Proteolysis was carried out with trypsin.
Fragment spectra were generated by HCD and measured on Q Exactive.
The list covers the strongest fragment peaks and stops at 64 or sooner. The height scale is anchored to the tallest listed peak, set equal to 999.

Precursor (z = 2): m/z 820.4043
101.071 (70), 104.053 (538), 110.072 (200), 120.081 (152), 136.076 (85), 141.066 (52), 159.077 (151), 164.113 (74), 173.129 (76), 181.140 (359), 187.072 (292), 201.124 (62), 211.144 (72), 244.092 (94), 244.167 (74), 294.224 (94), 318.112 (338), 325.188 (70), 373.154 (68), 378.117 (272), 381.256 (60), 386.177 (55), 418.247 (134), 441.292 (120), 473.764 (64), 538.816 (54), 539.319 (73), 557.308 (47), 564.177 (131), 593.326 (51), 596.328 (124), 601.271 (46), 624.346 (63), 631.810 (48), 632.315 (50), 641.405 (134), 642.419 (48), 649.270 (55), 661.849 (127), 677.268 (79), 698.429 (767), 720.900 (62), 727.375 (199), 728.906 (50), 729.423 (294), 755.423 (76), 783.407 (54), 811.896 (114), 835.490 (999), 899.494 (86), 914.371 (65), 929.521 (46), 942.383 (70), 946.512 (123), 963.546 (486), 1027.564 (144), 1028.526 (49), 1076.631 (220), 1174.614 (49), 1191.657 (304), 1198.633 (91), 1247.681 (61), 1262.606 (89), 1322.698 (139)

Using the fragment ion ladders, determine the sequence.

Converting the precursor at m/z 820.4043 (2+) to neutral mass gives 1638.794 Da.

With water plus a proton (19.018) as the starting point, the y ladder from the C-terminus reads:
y1 181.140: +162.122 = R(+6.02)
y2 294.224: +113.084 = L/I
y3 441.292: +147.068 = F
y5 641.405: +200.113 = perhaps L/I + S, or T + V (order unknown)
y6 698.429: +57.024 = G
y7 835.490: +137.061 = H
y8 963.546: +128.056 = Q
y9 1076.631: +113.085 = L/I
y10 1191.657: +115.026 = D
y11 1322.698: +131.041 = M
From the last y ion to the whole peptide (MH+): 317.10 = perhaps M + W (order unknown)

b ladder from the N-terminus, baseline proton = 1.007:
b(n) 187.072: +186.065 = perhaps W, or A + D, or E + G (order unknown)
b(n) 318.112: +131.040 = M
b(n) 564.177: +246.065 = perhaps D + M (order unknown)
b(n) 677.268: +113.091 = L/I
b(n) 942.383: +265.115 = perhaps H + Q (order unknown)

The steps fix <gap 186.065>MMDLQHG<gap 200.113>FLR(+6.02), where a mass stands for residues that they leave open. Mass does not tell L from I, so L stands for either.

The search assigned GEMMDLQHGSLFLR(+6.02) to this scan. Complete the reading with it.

GE accounts for the 186.065 gap (calc. 186.064).
SL accounts for the 200.113 gap (calc. 200.116).
Its calculated mass is 1638.795 Da, and the precursor gives 1638.794.

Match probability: 0.99
Peaks accounted for:
101.07 → imm. Q
104.05 → imm. M
110.07 → imm. H
120.08 → imm. F
159.08 → a2
164.11 → y1-NH3
173.13 → SL-CO internal
181.14 → y1
187.07 → b2
201.12 → SL internal
294.22 → y2
318.11 → b3
378.12 → MMD internal
418.25 → y7++
441.29 → y3
473.76 → y8-NH3++
538.82 → y9++
564.18 → b5
596.33 → y10++
641.41 → y5
649.27 → a6
661.85 → y11++
677.27 → b6
698.43 → y6
727.38 → y12++
811.90 → prec-NH3++
835.49 → y7
942.38 → b8
946.51 → y8-NH3
963.55 → y8
1076.63 → y9
1174.61 → y10-NH3
1191.66 → y10
1322.70 → y11